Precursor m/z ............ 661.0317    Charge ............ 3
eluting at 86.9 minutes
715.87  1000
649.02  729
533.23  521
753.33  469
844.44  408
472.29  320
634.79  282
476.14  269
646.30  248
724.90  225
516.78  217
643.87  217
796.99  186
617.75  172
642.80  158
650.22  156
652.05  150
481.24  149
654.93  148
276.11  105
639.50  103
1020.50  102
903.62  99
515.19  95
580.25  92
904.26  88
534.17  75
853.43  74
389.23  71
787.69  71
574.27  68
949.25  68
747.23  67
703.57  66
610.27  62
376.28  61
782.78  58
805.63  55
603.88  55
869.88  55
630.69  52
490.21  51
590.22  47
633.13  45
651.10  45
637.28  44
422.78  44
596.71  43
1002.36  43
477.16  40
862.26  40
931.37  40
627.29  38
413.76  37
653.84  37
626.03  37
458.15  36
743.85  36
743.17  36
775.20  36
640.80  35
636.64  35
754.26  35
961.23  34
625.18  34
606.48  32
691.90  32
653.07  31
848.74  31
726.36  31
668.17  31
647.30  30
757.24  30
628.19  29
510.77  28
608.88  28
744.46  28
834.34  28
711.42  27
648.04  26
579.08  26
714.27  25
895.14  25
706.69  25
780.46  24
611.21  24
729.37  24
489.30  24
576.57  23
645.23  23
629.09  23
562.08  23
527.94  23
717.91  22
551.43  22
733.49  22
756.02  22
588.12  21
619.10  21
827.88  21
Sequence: [TMT6plex]-LFPTSSVADSTLGSLTR, probability 0.99
Modifications: a TMT 6/10/11-plex tag on the N-terminus
Elemental formula: C84[13C]4H146N21[15N]O29
Monoisotopic mass: 1980.0731 Da
Precursor error: +0.1 ppm
Bonds covered: 10 of 16
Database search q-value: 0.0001
Protein match: Regulating synaptic membrane exocytosis protein 3 (Rims3, Q80U57)
Order not fixed by the main ion series: L1-F2, P3-V7, D9-S10
Peaks accounted for: y2 at 276.11, y3 at 389.23, y4 at 476.14, y5 at 533.23, y6 at 646.30, y10 at 1020.50, b2 at 490.21, b7++ at 481.24, b8++ at 516.78, b10++ at 617.75, b12++ at 724.90, b13++ at 753.33, b14++ at 796.99, b16++ at 904.26, y5-H2O at 515.19, y7-H2O at 729.37, b2-H2O at 472.29, b12-H2O++ at 715.87, b6-H2O or b15-H2O++ at 844.44, precursor-H2O+++ at 654.93, y4 M+1 at 477.16, y5 M+1 at 534.17

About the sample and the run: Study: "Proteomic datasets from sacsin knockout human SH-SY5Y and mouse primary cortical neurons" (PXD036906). Sample origin: Mus musculus. The protein sample was treated with trypsin for digestion. The peptide ions were fragmented by CID. Fragments were measured at unit resolution, so match them within 0.5 m/z.